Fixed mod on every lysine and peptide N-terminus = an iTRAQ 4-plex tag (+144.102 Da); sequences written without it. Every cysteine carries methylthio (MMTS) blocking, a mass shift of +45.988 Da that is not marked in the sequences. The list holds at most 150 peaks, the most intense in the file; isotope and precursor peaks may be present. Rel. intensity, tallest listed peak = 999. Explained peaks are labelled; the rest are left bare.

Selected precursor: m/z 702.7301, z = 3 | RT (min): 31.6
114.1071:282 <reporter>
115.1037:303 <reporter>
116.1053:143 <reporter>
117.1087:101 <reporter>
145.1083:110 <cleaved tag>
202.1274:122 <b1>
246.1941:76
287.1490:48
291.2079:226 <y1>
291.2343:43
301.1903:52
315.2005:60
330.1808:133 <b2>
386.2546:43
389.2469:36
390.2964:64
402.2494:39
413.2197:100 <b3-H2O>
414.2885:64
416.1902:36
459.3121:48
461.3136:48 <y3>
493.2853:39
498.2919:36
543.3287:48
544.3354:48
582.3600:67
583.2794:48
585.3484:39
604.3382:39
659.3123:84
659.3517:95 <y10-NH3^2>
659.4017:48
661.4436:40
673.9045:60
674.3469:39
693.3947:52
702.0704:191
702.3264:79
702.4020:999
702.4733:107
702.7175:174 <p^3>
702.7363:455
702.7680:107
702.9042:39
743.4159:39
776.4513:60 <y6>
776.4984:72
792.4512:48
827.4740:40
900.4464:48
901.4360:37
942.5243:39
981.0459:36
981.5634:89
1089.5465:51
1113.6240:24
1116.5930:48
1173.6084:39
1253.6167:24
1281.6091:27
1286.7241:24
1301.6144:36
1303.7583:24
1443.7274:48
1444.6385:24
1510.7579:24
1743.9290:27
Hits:
- GQTIDIGNKDDVTAVK (90%)
Chemical formula: C82[13C]9H156N23[15N]3O30 | Monoisotopic mass: 2105.1694 Da | Precursor mass error: -0.4 ppm | Explained intensity: 31% | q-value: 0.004 | Protein's organism: Arabidopsis thaliana | Measured neutral mass: 2105.168 Da

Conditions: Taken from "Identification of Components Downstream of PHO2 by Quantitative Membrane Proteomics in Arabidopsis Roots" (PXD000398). Sample origin: Arabidopsis thaliana. The study searched for proteins downstream of the ubiquitin-conjugating enzyme PHO2 in Arabidopsis roots. It used iTRAQ-labelled quantitative membrane proteomics, comparing wild type and the pho2 mutant under two phosphate growth conditions, with SCX-fractionated replicate sets. Sample details: material: root; fraction: SCX fraction 48. The protein sample was treated with trypsin for digestion. The experiment used TripleTOF 5600 as its mass spectrometer.